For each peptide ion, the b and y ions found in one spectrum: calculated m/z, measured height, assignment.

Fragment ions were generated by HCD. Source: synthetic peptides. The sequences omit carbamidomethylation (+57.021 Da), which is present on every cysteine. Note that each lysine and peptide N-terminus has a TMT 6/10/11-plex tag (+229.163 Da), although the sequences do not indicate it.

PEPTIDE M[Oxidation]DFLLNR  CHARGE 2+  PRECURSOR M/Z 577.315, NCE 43
175.119	100	y1
289.162	13	y2
377.206	3	b1
402.246	9	y3
492.233	12	b2
515.330	8	y4
639.301	11	b3
662.398	59	y5
752.385	6	b4
777.425	19	y6

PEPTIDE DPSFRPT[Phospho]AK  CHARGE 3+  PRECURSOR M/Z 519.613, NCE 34
345.197	100	b1
363.193	4	y4²⁺
376.276	23	y1
416.729	47	b5²⁺
442.250	2	b2
447.313	55	y2
465.256	7	b6²⁺
529.282	16	b3
555.763	4	b7²⁺
606.821	35	y8²⁺
676.350	7	b4

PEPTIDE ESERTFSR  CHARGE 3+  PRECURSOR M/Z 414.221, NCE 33
175.119	65	y1
262.151	39	y2
333.688	90	y5²⁺
359.213	46	b1
366.198	71	b4²⁺
398.209	21	y6²⁺
409.219	75	y3
416.722	23	b5²⁺
441.725	71	y7²⁺
446.245	52	b2
490.256	35	b6²⁺
510.267	100	y4
533.772	74	b7²⁺
575.287	65	b3

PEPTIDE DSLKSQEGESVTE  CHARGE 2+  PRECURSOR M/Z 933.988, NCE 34
148.060	11	y1
249.108	40	y2
345.197	47	b1
348.177	1	y3
432.229	16	b2
559.335	24	b6²⁺
623.856	45	b7²⁺
652.367	24	b8²⁺
716.888	95	b9²⁺
760.404	100	b10²⁺
809.938	28	b11²⁺
860.462	13	b12²⁺
902.571	6	b4
989.603	3	b5
1117.662	3	b6
1246.704	4	b7
1303.726	2	b8
1322.664	2	y10
1432.768	3	b9
1435.748	1	y11
1519.800	2	b10
1522.780	2	y12

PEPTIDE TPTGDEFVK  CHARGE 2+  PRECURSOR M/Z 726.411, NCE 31
331.218	87	b1
376.276	30	y1
475.344	11	y2
529.318	4	b3
561.306	23	y8²⁺
586.340	2	b4
622.413	15	y3
701.367	29	b5
751.455	33	y4
830.409	9	b6
866.482	3	y5
923.504	7	y6
977.478	9	b7
1024.551	4	y7
1076.546	12	b8
1121.604	100	y8

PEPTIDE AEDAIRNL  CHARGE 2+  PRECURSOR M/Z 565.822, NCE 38
132.102	3	y1
246.145	11	y2
301.207	15	b1
402.246	10	y3
430.250	16	b2
443.253	53	b6²⁺
500.275	18	b7²⁺
515.330	3	y4
545.277	100	b3
586.367	64	y5
616.314	69	b4
701.394	13	y6
729.398	24	b5
830.437	6	y7

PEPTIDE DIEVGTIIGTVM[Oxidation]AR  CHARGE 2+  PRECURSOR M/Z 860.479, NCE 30
175.119	34	y1
246.156	12	y2
345.197	100	b1
458.281	41	b2
587.324	92	b3
650.329	9	y6
686.392	40	b4
743.414	20	b5
763.413	9	y7
844.461	29	b6
876.497	5	y8
957.545	27	b7
977.545	5	y9
1034.566	21	y10
1070.630	37	b8
1127.651	7	b9
1228.699	8	b10
1262.677	9	y12
1327.767	3	b11
1375.761	5	y13

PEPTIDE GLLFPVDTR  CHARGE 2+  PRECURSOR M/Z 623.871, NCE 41
175.119	15	y1
276.167	100	y2
287.192	12	b1
391.194	1	y3
400.276	25	b2
513.360	29	b3
587.315	3	y5
660.428	18	b4
734.383	2	y6
847.467	1	y7
971.576	4	b7

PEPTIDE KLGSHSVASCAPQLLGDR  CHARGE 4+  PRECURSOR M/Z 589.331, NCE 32
175.119	12	y1
327.880	8	b5³⁺
347.167	18	y3
356.890	25	b6³⁺
389.913	17	b7³⁺
399.727	62	y7²⁺
413.592	45	b8³⁺
422.786	4	b4²⁺
435.246	4	y8²⁺
442.603	22	b9³⁺
460.251	27	y4
491.316	16	b5²⁺
495.946	10	b10³⁺
519.625	12	b11³⁺
534.832	31	b6²⁺
573.336	34	y5
584.366	30	b7²⁺
594.663	3	b13³⁺
619.885	33	b8²⁺
663.401	23	b9²⁺
701.394	15	y6
743.416	21	b10²⁺
778.935	40	b11²⁺
798.447	100	y7
869.484	11	y8
891.490	4	b13²⁺
1029.515	5	y9
1116.547	5	y10
1187.584	4	y11

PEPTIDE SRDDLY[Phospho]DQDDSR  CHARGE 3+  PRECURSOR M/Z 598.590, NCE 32
175.119	6	y1
237.155	1	b2²⁺
262.151	100	y2
294.669	11	b3²⁺
352.182	69	b4²⁺
377.178	14	y3
408.724	6	b5²⁺
492.205	3	y4
530.239	9	b6²⁺
587.753	40	b7²⁺
620.263	12	y5
651.782	6	b8²⁺
703.357	3	b4
709.295	23	b9²⁺
735.290	5	y6
766.809	87	b10²⁺
810.325	4	b11²⁺
978.320	5	y7
1091.404	10	y8
1206.431	2	y9

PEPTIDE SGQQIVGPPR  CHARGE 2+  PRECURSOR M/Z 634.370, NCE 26
175.119	14	y1
317.202	30	b1
369.224	24	y3
426.246	41	y4
502.282	17	b3
525.314	19	y5
630.341	25	b4
638.398	16	y6
743.425	50	b5
766.457	11	y7
842.493	100	b6
899.515	79	b7
951.537	38	y9

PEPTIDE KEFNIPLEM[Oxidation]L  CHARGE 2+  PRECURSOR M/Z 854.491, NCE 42
132.102	7	y1
279.137	19	y2
408.180	5	y3
545.837	83	b5²⁺
587.428	26	b1
594.363	19	b6²⁺
618.317	7	y5
650.905	19	b7²⁺
715.426	7	b8²⁺
716.471	24	b2
863.539	14	b3
977.582	100	b4
1090.666	19	b5